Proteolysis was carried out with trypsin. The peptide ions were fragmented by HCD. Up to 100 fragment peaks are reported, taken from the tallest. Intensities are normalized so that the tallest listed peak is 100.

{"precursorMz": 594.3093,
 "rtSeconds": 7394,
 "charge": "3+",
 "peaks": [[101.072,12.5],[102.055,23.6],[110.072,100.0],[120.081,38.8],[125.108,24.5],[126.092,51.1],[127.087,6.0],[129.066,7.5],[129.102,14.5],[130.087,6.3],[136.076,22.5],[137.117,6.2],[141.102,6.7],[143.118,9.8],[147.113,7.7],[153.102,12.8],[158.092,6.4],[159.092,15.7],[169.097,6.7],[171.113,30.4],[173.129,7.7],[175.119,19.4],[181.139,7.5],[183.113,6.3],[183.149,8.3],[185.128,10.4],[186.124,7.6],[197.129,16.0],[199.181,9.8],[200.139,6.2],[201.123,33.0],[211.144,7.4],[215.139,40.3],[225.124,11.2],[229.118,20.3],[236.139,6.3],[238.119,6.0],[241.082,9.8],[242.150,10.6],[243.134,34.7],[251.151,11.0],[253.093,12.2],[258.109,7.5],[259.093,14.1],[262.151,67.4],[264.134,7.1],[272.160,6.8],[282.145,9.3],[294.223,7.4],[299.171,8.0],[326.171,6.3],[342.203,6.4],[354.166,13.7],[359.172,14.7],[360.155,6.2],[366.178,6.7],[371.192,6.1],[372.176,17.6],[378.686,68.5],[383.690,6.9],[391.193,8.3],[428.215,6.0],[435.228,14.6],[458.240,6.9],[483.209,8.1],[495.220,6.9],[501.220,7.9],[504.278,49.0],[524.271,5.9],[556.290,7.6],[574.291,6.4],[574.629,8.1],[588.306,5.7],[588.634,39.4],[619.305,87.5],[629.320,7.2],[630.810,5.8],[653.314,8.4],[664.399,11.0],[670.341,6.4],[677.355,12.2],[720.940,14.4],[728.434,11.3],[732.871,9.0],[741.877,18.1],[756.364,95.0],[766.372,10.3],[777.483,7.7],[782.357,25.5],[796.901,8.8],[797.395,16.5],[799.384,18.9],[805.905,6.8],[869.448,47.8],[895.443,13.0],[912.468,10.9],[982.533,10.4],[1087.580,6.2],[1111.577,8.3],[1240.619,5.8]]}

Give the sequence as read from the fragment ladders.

The precursor at m/z 594.3093 with charge 3+ has a neutral mass of 1779.906 Da.

y series, read from the C-terminus, starting from water plus a proton (19.018):
y1 175.119: +156.101 = R
y2 262.151: +87.032 = S
y3 391.193: +129.042 = E
y4 504.278: +113.085 = L/I
y5 619.305: +115.027 = D
y6 756.364: +137.059 = H
y7 869.448: +113.084 = L/I
y8 982.533: +113.085 = L/I
y9 1111.577: +129.044 = E
y10 1240.619: +129.042 = E
Last y ion to whole peptide (MH+): 540.29 = residues left unassigned

The b ions, taken from the N-terminus, build up from a proton (1.007):
b? 171.113: +170.106 = a gap consistent with A + V, or G + L/I
b? 299.171: +128.058 = Q
b? 428.215: +129.044 = E
b? 670.341: +242.126 = a gap consistent with E + L/I, or K + N
b? 799.384: +129.043 = E
b? 912.468: +113.084 = L/I

Given the precursor mass, the b ion at 428.215 and the y ion at 1240.619 break bonds that are 113.09 apart: L/I

Result: <gap 170.106>QELEELLHDLESR, incomplete where a mass is shown. L is written for L/I.

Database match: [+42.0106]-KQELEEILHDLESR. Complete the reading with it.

The gap of 170.106 is [+42.0106]-K, calculated 170.106.
Whole peptide: calculated 1779.900 Da, measured 1779.906.

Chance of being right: 99%
Fragment matches:
imm Q	101.07
imm E	102.06
imm H	110.07
a(1)	143.12
y(1)-17	158.09
b(1)	171.11
y(1)	175.12
int DL-28	201.12
int EL-28	215.14
int EL-18	225.12
int DL	229.12
int EE-18	241.08
int EL	243.13
int LH	251.15
int HD	253.09
int QE	258.11
int EE	259.09
y(2)	262.15
b(2)-17	282.15
b(2)	299.17
int ELE-18	354.17
int LHD	366.18
int QEL	371.19
int ELE	372.18
y(6)^2	378.69
y(3)	391.19
b(3)	428.22
y(7)^2	435.23
int HDLE	495.22
int ELEE	501.22
y(4)	504.28
b(4)-17	524.27
y(9)^2	556.29
prec-18^3	588.31
prec-17^3	588.63
y(5)	619.31
b(10)-17^2	630.81
b(5)-17	653.31
b(5)	670.34
y(11)^2	677.36
y(12)-18^2	732.87
y(12)^2	741.88
y(6)	756.36
b(6)-17	782.36
y(13)-18^2	796.90
y(13)-17^2	797.40
b(6)	799.38
y(13)^2	805.91
y(7)	869.45
b(7)-17	895.44
b(7)	912.47
y(8)	982.53
y(9)	1111.58
y(10)	1240.62